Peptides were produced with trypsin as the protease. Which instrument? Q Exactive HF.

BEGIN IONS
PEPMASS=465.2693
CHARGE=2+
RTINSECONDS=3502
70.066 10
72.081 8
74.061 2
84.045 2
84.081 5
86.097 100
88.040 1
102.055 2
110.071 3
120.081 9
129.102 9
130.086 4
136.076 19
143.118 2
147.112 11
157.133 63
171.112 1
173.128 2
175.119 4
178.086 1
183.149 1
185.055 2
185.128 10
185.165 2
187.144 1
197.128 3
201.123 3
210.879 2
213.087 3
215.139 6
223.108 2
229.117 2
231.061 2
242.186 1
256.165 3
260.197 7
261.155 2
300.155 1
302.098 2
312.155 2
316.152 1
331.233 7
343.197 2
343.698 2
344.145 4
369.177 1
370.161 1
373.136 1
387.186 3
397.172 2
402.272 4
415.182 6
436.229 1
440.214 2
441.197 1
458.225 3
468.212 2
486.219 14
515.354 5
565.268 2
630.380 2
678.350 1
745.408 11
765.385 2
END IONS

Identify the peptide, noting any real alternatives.
1. ALN(+0.98)DLAAIK (99%)

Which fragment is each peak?
84.081 -> immonium K-NH3 | 86.097 -> immonium L/I | 88.040 -> immonium D | 129.102 -> y1-H2O | 130.086 -> y1-NH3 | 147.112 -> y1 | 157.133 -> a2 | 185.128 -> b2 | 201.123 -> int LN(+0.98)-CO | 229.117 -> int LN(+0.98) | 231.061 -> int N(+0.98)D | 242.186 -> y2-H2O | 256.165 -> int LAA | 260.197 -> y2 | 300.155 -> b3 | 331.233 -> y3 | 344.145 -> int LN(+0.98)D | 387.186 -> a4 | 397.172 -> b4-H2O | 402.272 -> y4 | 415.182 -> b4 | 515.354 -> y5 | 630.380 -> y6 | 745.408 -> y7

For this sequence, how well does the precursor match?
By calculation the m/z is 465.2688, which means an error of +1.2 ppm.

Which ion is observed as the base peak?
The peak at m/z 86.097 is assigned to immonium L/I, which represents the immonium ion of leucine or isoleucine.